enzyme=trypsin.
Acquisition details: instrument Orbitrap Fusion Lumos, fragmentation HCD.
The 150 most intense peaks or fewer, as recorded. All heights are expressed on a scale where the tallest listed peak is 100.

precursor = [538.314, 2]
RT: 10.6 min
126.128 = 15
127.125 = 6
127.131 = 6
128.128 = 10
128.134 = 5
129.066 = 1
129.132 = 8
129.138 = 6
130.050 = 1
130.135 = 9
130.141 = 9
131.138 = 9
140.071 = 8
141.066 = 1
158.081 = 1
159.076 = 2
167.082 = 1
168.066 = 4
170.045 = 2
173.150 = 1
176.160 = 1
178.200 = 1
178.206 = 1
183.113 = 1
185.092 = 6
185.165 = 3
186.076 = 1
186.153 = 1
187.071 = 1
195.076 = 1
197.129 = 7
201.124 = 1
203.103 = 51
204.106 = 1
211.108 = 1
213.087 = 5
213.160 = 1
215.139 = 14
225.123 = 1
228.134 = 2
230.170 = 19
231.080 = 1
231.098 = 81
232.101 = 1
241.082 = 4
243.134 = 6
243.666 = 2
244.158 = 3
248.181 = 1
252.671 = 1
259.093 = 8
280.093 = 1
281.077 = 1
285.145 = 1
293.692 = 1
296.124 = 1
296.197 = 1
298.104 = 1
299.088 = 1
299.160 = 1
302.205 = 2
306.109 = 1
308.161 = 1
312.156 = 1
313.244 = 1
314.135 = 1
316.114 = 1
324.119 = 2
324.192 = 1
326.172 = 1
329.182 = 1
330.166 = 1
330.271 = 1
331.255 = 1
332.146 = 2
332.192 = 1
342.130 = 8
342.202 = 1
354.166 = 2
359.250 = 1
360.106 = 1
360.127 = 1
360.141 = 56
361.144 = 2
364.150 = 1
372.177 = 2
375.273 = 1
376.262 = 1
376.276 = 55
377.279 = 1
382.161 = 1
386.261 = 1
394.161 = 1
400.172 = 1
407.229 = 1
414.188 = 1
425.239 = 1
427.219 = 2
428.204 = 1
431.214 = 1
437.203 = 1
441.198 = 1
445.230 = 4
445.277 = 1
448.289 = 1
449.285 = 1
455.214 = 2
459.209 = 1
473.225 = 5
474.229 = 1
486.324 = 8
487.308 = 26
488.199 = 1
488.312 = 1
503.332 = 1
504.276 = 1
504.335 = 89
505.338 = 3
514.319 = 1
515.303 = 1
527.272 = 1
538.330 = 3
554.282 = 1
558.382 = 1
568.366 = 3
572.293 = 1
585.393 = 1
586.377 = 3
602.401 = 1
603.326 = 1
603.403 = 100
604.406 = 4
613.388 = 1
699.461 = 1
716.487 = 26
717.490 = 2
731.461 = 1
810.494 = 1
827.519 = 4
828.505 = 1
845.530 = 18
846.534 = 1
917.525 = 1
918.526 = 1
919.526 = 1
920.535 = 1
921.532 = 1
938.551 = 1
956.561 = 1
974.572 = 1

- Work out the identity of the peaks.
  376.276: y1, 504.335: y2, 603.403: y3, 716.487: y4, 845.530: y5, 974.572: y6, 231.098: b2, 360.141: b3, 473.225: b4, 572.293: b5, 359.250: y1-NH3, 486.324: y2-H2O, 487.308: y2-NH3, 585.393: y3-H2O, 586.377: y3-NH3, 699.461: y4-NH3, 827.519: y5-H2O, 828.505: y5-NH3, 956.561: y6-H2O, 213.087: b2-H2O, 342.130: b3-H2O, 455.214: b4-H2O, 554.282: b5-H2O, 203.103: a2, 332.146: a3, 445.230: a4, 185.165: IV-CO internal, 213.160: IV internal, 215.139: EI-CO internal, 225.123: EI-H2O internal, 228.134: VQ internal, 241.082: EE-H2O internal, 243.134: EI internal, 259.093: EE internal, 324.192: EIV-H2O internal, 342.202: EIV internal, 354.166: EEI-H2O internal, 372.177: EEI internal, 230.170: cleaved tag, 126.128: reporter, 127.125: reporter, 127.131: reporter, 128.128: reporter, 128.134: reporter, 129.132: reporter, 129.138: reporter, 130.135: reporter, 130.141: reporter, 131.138: reporter, 204.106: a2 iso1, 232.101: b2 iso1, 361.144: b3 iso1, 377.279: y1 iso1, 474.229: b4 iso1, 488.312: y2-NH3 iso1, 505.338: y2 iso1, 604.406: y3 iso1, 717.490: y4 iso1, 846.534: y5 iso1

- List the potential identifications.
  TEEIVQK(tmt) (prob. 99%)